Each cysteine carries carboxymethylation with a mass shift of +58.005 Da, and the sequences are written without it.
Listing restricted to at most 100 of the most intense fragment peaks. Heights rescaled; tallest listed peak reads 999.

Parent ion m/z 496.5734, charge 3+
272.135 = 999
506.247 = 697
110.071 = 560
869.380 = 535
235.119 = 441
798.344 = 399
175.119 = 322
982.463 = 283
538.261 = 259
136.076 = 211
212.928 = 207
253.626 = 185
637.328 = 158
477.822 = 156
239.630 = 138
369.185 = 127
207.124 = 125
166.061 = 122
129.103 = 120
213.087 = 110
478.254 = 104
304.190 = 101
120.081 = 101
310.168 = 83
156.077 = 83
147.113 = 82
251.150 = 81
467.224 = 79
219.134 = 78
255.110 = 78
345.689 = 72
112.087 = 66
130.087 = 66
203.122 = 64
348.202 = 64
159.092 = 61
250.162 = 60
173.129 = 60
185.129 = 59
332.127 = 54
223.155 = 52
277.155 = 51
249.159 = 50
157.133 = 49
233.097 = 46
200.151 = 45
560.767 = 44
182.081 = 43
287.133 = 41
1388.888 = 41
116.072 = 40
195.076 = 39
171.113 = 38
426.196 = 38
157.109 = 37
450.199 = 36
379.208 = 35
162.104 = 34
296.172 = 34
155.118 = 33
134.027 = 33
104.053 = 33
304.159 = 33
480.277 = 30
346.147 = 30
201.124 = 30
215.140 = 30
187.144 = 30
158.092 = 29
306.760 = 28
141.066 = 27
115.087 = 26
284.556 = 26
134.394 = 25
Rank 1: RDPHLACVAYER, very strong, 99%
Modifications: only the fixed ones
Intensity explained: 73%
Bond coverage: 10 of 11
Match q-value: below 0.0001
Ion assignments:
* 175.119 = y1
* 304.159 = y2
* 467.224 = y3
* 538.261 = y4
* 637.328 = y5
* 798.344 = y6
* 869.380 = y7
* 982.463 = y8
* 272.135 = b2
* 369.185 = b3
* 506.247 = b4
* 253.626 = b4^2
* 310.168 = b5^2
* 345.689 = b6^2
* 426.196 = b7^2
* 157.109 = y1-H2O
* 158.092 = y1-NH3
* 287.133 = y2-NH3
* 450.199 = y3-NH3
* 255.110 = b2-NH3
* 478.254 = a4
* 157.133 = internal-LA-CO
* 171.113 = internal-VA
* 185.129 = internal-LA
* 207.124 = internal-PH-CO
* 213.087 = internal-DP
* 223.155 = internal-HL-CO
* 235.119 = internal-PH
* 251.150 = internal-HL
* 332.127 = internal-ACV
* 348.202 = internal-PHL
* 110.071 = Imm-H
* 112.087 = Imm-R-NH3
* 136.076 = Imm-Y

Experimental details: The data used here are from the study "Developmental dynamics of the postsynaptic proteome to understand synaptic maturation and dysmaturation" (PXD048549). Species in the dataset: Callithrix jacchus and Mus musculus. Recorded for this sample: health: normal; time: adult; extract: postsynaptic density fraction. The digest was prepared with trypsin. The fragmentation method was HCD, and the measurements were made on Q Exactive HF-X.